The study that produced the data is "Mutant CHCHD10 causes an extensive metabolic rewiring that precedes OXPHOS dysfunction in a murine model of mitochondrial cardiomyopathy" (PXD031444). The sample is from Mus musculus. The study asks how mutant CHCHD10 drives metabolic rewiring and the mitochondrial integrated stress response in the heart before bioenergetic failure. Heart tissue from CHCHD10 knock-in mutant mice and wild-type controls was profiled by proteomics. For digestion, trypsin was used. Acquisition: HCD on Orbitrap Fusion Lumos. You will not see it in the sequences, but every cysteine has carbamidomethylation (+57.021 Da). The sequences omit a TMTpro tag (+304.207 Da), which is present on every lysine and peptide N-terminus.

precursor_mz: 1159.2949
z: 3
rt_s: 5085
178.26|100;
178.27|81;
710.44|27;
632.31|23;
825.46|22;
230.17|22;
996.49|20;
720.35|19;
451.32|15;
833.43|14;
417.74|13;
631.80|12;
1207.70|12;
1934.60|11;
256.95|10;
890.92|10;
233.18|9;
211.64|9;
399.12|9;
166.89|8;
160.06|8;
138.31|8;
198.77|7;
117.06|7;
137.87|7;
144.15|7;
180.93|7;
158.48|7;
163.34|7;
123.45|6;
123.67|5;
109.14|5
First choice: EGNDLYHEMIESGVINLKDATSK
Confidence in the match: fairly confident
PTMs: only the fixed ones | Backbone bonds with an ion: 7 of 22 | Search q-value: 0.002 | Organism: Mus musculus | Precursor neutral mass: 3474.863 Da | Order not fixed by the main ion series: E1-D4, H7-E8, M9-K18, A20-S22
Assignments:
mz,ion
451.32,y1
710.44,y4
825.46,y5
720.35,b4
833.43,b5
996.49,b6
631.80,b8^2